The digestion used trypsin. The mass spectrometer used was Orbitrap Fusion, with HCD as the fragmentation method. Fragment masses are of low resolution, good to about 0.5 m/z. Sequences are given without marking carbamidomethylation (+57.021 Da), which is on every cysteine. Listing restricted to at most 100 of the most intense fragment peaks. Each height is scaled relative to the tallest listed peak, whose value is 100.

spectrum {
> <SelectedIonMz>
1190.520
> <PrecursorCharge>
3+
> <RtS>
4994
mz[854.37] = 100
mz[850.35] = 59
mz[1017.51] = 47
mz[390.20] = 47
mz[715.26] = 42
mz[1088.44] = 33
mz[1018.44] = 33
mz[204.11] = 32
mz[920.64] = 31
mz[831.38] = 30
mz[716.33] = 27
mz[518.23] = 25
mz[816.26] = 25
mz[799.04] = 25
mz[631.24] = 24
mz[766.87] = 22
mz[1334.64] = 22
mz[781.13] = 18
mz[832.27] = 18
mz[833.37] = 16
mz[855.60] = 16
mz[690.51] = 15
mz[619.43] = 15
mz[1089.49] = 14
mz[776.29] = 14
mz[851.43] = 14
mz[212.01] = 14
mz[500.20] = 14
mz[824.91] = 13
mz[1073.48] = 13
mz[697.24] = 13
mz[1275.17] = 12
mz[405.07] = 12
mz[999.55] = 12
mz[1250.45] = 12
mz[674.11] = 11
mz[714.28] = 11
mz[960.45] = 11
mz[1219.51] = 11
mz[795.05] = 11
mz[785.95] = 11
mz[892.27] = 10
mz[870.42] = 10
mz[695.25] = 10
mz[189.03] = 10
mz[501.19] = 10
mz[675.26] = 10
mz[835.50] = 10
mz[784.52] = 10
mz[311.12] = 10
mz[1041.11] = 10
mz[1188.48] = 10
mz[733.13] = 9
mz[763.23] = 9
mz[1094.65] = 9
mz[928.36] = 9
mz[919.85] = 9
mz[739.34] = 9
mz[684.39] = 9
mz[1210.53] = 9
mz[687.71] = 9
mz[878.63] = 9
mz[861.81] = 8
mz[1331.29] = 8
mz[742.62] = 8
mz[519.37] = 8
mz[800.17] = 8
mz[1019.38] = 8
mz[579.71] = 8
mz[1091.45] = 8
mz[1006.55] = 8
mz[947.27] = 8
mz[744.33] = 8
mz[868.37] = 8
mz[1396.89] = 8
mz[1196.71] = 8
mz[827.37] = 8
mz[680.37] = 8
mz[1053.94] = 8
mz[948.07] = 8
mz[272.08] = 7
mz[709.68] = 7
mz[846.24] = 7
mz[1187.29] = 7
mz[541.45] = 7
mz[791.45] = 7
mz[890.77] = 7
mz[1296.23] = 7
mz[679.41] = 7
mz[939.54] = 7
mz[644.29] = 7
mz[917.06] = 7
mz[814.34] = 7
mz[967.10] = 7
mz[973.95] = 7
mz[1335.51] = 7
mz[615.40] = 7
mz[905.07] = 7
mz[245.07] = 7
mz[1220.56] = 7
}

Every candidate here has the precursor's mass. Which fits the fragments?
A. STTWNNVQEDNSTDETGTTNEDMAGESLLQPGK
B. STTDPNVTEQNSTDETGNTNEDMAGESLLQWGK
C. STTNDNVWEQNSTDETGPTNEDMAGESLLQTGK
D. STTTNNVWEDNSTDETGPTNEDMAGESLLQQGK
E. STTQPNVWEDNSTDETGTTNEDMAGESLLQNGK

B, sequence STTDPNVTEQNSTDETGNTNEDMAGESLLQWGK.

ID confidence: 99%
Peak identities: 1017.51 is y9, 390.20 is y3, 715.26 is b7, 1088.44 is y10, 1018.44 is y9 isotope, 204.11 is y2, 831.38 is y7, 518.23 is y4, 816.26 is b8, 631.24 is y5, 1334.64 is y12, 832.27 is y7 isotope, 1089.49 is y10 isotope, 500.20 is y4-H2O, 1073.48 is b10, 697.24 is b7-H2O, 405.07 is b4, 960.45 is y8, 1219.51 is y11, 189.03 is b2, 928.36 is b9-NH3, 519.37 is y4 isotope, 744.33 is y6, 1053.94 is b20^2, 272.08 is b3-H2O, 814.34 is y7-NH3, 1335.51 is y12 isotope, 1220.56 is y11 isotope